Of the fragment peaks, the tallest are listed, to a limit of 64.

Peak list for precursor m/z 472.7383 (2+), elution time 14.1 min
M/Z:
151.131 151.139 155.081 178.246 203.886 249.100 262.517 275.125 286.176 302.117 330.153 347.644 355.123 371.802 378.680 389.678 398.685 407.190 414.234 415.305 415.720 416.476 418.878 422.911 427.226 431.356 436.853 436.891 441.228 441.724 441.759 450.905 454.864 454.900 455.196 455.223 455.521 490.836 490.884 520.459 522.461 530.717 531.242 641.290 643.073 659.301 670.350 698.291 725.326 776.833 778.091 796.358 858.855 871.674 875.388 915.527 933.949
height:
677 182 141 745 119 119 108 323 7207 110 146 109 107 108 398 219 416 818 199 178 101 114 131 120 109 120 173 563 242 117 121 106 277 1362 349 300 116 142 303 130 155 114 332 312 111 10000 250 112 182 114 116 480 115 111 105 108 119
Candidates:
* HHGQAQPGL [99%]
Mods: none; Theoretical neutral mass: 943.4624 Da; Explained intensity: 67%; Bond coverage: 5 of 8; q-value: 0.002; Organism: Homo sapiens
Identified fragments: 286.176 [y3], 414.234 [y4], 670.350 [y7], 275.125 [b2], 531.242 [b5], 659.301 [b6], 330.153 [b6²⁺], 378.680 [b7²⁺], 407.190 [b8²⁺], 641.290 [b6-H2O], 155.081 [internal PG]

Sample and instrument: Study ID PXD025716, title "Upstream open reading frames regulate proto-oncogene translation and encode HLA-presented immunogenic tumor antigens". The sample was obtained from Homo sapiens. Sample details: material: CD34-enriched hematopoietic progenitor cells from mobilized blood; clinical group: benign (no hematological malignancy); extract: HLA class I peptides (W6/32 immunoaffinity); method: nano-LC-MS/MS, Orbitrap Fusion Lumos, CID, positive. The peptides under study were measured in the absence of a protease digestion step. MS2 fragmentation method: CID.